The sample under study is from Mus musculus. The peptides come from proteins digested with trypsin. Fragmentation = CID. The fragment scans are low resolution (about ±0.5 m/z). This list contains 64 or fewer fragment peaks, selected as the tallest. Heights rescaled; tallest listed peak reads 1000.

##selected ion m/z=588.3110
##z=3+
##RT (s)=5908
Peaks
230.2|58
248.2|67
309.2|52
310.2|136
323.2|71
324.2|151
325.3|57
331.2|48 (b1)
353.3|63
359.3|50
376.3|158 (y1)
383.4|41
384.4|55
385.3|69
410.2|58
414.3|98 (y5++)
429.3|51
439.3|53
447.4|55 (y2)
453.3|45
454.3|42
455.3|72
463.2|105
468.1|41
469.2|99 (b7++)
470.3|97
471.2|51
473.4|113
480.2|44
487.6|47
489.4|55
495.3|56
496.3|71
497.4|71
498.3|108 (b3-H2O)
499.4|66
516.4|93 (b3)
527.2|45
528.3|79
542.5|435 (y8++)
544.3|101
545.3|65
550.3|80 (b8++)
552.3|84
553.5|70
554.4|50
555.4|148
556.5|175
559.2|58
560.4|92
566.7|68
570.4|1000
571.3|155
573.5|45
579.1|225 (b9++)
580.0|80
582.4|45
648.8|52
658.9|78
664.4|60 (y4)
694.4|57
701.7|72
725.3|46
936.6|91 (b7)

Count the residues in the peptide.
A total of 12 residues.

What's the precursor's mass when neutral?
1761.911 Da, obtained as 3 × (m/z − 1.00728).

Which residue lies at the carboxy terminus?
Lysine, written K.

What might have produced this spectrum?
(tmt)-TGQYSGIYGC(cam)AK(tmt) - 99%